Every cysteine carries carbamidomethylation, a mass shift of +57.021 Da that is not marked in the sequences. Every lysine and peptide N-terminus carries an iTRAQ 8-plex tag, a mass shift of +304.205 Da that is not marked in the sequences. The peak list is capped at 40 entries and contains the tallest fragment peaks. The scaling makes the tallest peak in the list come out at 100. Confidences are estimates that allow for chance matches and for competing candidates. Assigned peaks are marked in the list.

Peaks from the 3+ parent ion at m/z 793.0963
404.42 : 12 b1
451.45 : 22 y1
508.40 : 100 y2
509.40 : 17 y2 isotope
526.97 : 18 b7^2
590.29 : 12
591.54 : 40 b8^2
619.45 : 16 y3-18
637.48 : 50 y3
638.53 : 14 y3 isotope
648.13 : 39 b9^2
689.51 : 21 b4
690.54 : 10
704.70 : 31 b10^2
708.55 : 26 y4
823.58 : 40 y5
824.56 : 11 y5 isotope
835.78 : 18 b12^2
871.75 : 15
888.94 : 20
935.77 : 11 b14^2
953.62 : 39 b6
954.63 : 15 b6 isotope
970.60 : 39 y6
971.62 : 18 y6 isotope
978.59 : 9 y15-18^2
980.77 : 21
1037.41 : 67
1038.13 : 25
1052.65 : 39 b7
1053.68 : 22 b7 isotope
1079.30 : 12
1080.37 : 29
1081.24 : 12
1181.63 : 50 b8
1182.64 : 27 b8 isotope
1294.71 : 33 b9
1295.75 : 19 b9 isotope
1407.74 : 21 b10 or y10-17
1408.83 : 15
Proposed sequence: VGEVTYVELLM(ox)DAEGK (prob. 99%)
Modified residues: oxidation on M11
Elemental formula: C91[13C]14H173N23[15N]2O34S
Intensity explained: 77%
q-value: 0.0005
Protein: Heterogeneous nuclear ribonucleoprotein M (Hnrnpm, Q62826)
Position in protein: 94-109
Neutral mass: 2376.267 Da
Order taken from the database: G2-V4, T5-Y6

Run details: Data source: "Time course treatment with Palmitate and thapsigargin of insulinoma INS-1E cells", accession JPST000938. The analysed material came from Rattus rattus. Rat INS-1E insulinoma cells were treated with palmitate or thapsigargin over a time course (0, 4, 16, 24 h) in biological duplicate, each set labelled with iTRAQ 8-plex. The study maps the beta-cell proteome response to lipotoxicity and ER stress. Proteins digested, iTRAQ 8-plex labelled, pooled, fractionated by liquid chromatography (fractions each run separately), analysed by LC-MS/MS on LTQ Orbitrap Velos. The sample: material: INS-1E insulinoma cells; strain: INS-1E. Cleaved with trypsin. Instrument used: LTQ Orbitrap Velos. Fragmentation used: CID. Fragment masses are of low resolution, good to about 0.5 m/z.